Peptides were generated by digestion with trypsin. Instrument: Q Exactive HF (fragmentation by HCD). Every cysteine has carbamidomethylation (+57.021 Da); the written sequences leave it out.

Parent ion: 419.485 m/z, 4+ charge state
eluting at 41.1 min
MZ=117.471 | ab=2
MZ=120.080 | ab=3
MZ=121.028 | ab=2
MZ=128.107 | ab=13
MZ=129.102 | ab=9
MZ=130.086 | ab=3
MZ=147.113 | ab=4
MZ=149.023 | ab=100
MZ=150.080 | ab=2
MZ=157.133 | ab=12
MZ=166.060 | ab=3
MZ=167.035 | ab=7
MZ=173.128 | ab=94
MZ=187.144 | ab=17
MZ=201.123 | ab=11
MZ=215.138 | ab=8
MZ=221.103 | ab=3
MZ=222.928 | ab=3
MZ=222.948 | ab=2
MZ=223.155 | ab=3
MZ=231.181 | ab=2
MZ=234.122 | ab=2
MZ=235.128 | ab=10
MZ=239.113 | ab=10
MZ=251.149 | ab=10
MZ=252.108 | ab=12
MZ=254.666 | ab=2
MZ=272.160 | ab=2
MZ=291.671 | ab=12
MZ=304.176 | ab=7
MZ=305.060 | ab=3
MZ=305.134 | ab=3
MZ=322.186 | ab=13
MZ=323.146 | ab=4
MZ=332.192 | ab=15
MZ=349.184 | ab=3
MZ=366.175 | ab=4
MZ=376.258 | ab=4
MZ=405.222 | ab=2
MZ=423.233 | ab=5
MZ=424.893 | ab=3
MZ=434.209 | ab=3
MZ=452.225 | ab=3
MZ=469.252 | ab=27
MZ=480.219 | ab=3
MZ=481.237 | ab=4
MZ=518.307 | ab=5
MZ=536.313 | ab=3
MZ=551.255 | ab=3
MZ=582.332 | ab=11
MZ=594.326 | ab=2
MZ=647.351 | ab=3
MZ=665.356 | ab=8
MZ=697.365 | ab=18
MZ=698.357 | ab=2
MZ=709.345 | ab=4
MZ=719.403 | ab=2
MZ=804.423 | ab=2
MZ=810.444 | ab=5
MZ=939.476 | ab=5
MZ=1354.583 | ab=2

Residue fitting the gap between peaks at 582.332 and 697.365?
The residue matching the gap of 115.033 is aspartate (D), residue mass 115.027.

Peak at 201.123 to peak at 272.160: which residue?
For a gap of 71.037, the match is alanine (A), with residue mass 71.037.

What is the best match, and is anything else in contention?
SIALHTLEIDIHNAK [99%]

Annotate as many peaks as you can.
129.10 y1-H2O, 130.09 y1-NH3, 147.11 y1, 173.13 a2, 187.14 internal-TL-CO, 201.12 b2, 215.14 internal-TL, 221.10 internal-HT-H2O, 223.16 internal-LH-CO, 235.13 y4++, 239.11 internal-HT, 251.15 internal-LH, 252.11 internal-HN, 272.16 b3, 291.67 y5++, 322.19 internal-ALH, 323.15 internal-HNA, 332.19 y3, 349.18 y6++, 366.18 internal-DIH, 423.23 internal-ALHT, 452.23 y4-NH3, 469.25 y4, 480.22 internal-DIHN, 481.24 internal-HTLE, 582.33 y5, 697.37 y6, 810.44 y7

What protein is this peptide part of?
Aminopeptidase (SMACR_00380, A0A8S8ZP02), residues 154 to 168.

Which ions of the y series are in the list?
y1, y3, y4, y5, y6 and y7.

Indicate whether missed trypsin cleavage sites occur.
The peptide contains none.

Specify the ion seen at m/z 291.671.
The ion observed at m/z 291.671 is y5++. It represents the last 5 residues (IHNAK), charge 2+.